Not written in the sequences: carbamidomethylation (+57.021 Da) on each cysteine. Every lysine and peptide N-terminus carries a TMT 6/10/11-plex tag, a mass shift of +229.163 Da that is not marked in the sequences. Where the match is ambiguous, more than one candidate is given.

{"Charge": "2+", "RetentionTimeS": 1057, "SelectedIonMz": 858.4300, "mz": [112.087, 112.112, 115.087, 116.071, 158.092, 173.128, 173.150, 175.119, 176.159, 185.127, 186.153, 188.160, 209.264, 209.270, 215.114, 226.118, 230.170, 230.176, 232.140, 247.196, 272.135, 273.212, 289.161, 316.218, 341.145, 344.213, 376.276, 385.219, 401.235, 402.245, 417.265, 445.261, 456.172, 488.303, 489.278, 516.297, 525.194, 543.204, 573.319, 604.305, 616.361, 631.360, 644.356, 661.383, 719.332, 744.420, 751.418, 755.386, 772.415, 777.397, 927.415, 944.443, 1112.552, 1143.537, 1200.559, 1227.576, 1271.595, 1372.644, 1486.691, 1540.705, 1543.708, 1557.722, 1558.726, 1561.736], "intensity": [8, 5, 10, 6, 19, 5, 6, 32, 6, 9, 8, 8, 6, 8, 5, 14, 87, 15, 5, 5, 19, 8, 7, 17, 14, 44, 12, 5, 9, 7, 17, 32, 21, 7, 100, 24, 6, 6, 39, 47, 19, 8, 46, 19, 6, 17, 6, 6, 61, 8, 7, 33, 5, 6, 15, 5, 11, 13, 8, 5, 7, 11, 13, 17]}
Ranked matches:
  NTAGAQPQDDSIGGR: 0.99
Modified residues: only the fixed ones
Elemental formula: C66[13C]4H115N22[15N]O27
Calculated monoisotopic mass: 1714.8437 Da
Precursor mass error: +1.0 ppm
Bonds covered: 13 of 14
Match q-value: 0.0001
Protein: E3 ubiquitin-protein ligase TRIP12 (TRIP12, Q14669)
Observed mass: 1714.845 Da
Peak annotations: 112.087 R-17 immonium; 158.092 y1-17; 175.119 y1; 215.114 y2-17; 226.118 int(QP); 230.170 tag ion; 232.140 y2; 272.135 y3-17; 289.161 y3; 316.218 a1; 341.145 int(PQD); 344.213 b1; 385.219 y4-17; 402.245 y4; 417.265 a2; 445.261 b2; 456.172 int(PQDD); 488.303 a3; 489.278 y5; 516.297 b3; 543.204 int(PQDDS); 573.319 b4; 604.305 y6; 616.361 a5; 644.356 b5; 719.332 y7; 744.420 a6; 755.386 b6-17; 772.415 b6; 927.415 y9-17; 944.443 y9; 1112.552 b9; 1143.537 y11; 1200.559 y12; 1227.576 b10; 1271.595 y13; 1372.644 y14

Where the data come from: Sample from Homo sapiens. Experimental condition: run type: fraction series; material: cells; fraction: 1. Digestion enzyme: trypsin. Mass spectrometer: Q Exactive HF. Fragmentation method: HCD.